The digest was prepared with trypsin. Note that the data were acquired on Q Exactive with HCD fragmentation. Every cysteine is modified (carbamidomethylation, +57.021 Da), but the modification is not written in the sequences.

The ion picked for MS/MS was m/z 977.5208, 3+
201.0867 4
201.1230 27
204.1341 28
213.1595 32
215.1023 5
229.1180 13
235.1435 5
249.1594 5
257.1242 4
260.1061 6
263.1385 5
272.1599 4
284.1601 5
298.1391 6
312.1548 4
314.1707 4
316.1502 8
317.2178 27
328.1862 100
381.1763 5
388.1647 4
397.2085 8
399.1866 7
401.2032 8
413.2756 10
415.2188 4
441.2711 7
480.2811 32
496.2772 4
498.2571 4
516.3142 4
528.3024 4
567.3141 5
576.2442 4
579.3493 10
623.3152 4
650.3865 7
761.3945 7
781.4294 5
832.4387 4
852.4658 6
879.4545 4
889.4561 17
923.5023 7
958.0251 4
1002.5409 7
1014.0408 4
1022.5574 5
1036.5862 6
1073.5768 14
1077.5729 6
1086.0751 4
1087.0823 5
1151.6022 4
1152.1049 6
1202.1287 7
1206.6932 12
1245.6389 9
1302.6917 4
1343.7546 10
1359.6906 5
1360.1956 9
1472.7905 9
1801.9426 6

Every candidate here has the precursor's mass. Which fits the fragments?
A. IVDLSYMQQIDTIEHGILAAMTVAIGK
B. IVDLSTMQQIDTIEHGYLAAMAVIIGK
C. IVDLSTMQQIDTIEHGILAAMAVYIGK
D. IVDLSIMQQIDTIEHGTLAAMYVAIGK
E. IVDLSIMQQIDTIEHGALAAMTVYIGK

The answer is IVDLSTMQQIDTIEHGILAAMAVYIGK, option C. Matched fragment ions of the b and y series: 9 for A, 16 for B, 23 for C, 14 for D and 11 for E.

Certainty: 99%
Fragment ions: b3 at 328.1862, b2 at 213.1595, y4 at 480.2811, y2 at 204.1341, y3 at 317.2178, internal-LS at 201.1230, internal-DL at 229.1180, y12 at 1206.6932, a4 at 413.2756, y5 at 579.3493, y13 at 1343.7546, y25 2+ 13C at 1360.1956, y23 2+ at 1245.6389, y14 at 1472.7905, internal-DLS at 316.1502, b4 at 441.2711, y9 at 923.5023, y22 2+ at 1202.1287, y6 at 650.3865, y20-NH3 2+ at 1077.5729, y10 at 1036.5862, y21 2+ 13C at 1152.1049, internal-DLS-H2O at 298.1391, internal-MQ at 260.1061, y8 at 852.4658, y17 at 1801.9426, internal-VY-CO at 235.1435, y7 at 781.4294, y25 2+ at 1359.6906, internal-VD at 215.1023, internal-VY at 263.1385, y18 2+ at 958.0251, internal-QQ at 257.1242, internal-MQQ at 388.1647, y21 2+ at 1151.6022, y20 2+ at 1086.0751, b5 at 528.3024, internal-VDLS at 415.2188